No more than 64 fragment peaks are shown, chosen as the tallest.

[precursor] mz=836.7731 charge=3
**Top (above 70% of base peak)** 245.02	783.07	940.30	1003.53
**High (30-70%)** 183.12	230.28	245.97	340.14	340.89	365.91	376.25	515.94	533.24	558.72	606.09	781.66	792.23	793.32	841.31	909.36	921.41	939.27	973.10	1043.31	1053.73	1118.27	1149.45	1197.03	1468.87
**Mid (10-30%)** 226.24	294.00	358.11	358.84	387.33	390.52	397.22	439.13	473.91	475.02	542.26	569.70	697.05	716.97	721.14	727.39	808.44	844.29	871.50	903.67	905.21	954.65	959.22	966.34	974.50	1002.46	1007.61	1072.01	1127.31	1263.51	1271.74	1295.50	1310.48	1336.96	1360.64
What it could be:
* [TMT6plex]-QS[Phospho]ATEIPLPM[Oxidation]LPLADTEK[TMT6plex]	0.60
* [TMT6plex]-QSAT[Phospho]EIPLPM[Oxidation]LPLADTEK[TMT6plex]	0.40
Source protein: Septin-1 (SEPTIN1, Q8WYJ6)
Residues: 319-336
Protein's organism: Homo sapiens
Precursor neutral mass: 2507.297 Da
Peak identities for the leading candidate:
* 1149.45 = b(8)
* 793.32 = b(12)-H2O²⁺
* 792.23 = y(5)
* 841.31 = b(6)-H3PO4
* 606.09 = y(3)
* 939.27 = b(6)
* 376.25 = y(1)
* 905.21 = y(6)
* 1295.50 = b(10)-H3PO4
* 721.14 = y(4)
* 1002.46 = y(7)
* 697.05 = b(4) or b(10)²⁺
* 358.11 = b(1)

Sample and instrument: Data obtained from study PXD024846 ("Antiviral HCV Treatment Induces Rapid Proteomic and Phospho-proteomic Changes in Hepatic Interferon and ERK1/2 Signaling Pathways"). The sample was taken from Homo sapiens. Sample conditions: material: liver biopsy; clinical group: chronic hepatitis C virus infection; treatment: before and after direct-acting antiviral therapy mixed in TMT plex. These spectra were measured on Orbitrap Fusion. MS2 resolution: low (0.5 m/z tolerance).